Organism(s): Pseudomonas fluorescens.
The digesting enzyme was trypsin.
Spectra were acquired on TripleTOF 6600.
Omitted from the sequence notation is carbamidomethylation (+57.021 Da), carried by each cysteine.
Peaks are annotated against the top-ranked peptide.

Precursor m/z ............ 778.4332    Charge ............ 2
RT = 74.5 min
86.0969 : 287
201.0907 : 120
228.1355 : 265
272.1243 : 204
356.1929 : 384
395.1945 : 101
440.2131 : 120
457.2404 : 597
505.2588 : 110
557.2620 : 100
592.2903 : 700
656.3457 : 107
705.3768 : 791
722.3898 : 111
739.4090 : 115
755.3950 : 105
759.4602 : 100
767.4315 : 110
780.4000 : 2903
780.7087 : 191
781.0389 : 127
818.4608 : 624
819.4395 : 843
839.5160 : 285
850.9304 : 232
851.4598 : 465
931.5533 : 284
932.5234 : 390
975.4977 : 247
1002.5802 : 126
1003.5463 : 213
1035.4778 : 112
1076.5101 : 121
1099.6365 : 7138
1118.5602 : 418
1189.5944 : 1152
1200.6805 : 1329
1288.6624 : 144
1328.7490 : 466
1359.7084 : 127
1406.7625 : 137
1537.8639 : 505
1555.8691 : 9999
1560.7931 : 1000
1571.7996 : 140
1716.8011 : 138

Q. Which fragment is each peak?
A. 1555.8691 is p; 1099.6365 is y11; 1200.6805 is y12; 705.3768 is y7; 592.2903 is y6; 818.4608 is y8; 457.2404 is b4; 1328.7490 is y13; 356.1929 is b3; 86.0969 is immonium L/I; 931.5533 is y9; 228.1355 is b2; 272.1243 is int(GDV); 1002.5802 is y10; 440.2131 is b4-NH3; 505.2588 is y5

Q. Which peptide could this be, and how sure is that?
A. LNQTPALLLSGDVSK 99%

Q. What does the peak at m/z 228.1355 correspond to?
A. m/z 228.1355 is assigned as b2, that is, the first 2 residues (LN), charge 1+.